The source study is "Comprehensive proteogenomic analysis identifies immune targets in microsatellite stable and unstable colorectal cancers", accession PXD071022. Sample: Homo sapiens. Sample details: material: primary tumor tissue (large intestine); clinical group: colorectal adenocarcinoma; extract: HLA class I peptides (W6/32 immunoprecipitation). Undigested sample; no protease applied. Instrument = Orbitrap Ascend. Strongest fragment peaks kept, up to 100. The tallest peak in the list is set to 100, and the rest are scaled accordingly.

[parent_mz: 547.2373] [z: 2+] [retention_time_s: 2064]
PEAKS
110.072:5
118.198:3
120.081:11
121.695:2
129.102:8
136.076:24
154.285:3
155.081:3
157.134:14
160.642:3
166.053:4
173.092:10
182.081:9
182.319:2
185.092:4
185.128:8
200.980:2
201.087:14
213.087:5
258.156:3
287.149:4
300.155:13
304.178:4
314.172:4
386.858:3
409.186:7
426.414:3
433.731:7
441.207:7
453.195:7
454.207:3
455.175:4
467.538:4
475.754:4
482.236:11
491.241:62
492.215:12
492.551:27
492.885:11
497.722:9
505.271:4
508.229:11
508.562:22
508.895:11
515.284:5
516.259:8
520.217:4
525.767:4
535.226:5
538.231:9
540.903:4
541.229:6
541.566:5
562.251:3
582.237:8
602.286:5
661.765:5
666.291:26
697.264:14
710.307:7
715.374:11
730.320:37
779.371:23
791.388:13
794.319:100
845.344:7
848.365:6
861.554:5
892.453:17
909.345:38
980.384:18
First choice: IADPDEMRM[Oxidation], 0.60; alternatively IADPDEM[Oxidation]RM, 0.35
Localization is not certain.
Protein match: Protein fem-1 homolog C (FEM1C, Q96JP0)
Precursor neutral mass: 1092.460 Da
Peak identities for the first candidate: 166.053 (y1), 453.195 (y3), 582.237 (y4), 697.264 (y5), 794.319 (y6), 909.345 (y7), 455.175 (y7 2+), 980.384 (y8), 185.128 (b2), 300.155 (b3), 258.156 (y2-CH4SO), 730.320 (y6-CH4SO), 845.344 (y7-CH4SO), 157.134 (a2), 538.231 (precursor-H2O 2+)
Likely co-fragmented peptide: AEILQESRM[Oxidation], charge 2, m/z 546.77; its peaks: 201.087 (b2), 314.172 (b3), 409.186 (y3), 666.291 (y5), 779.371 (y6), 892.453 (y7)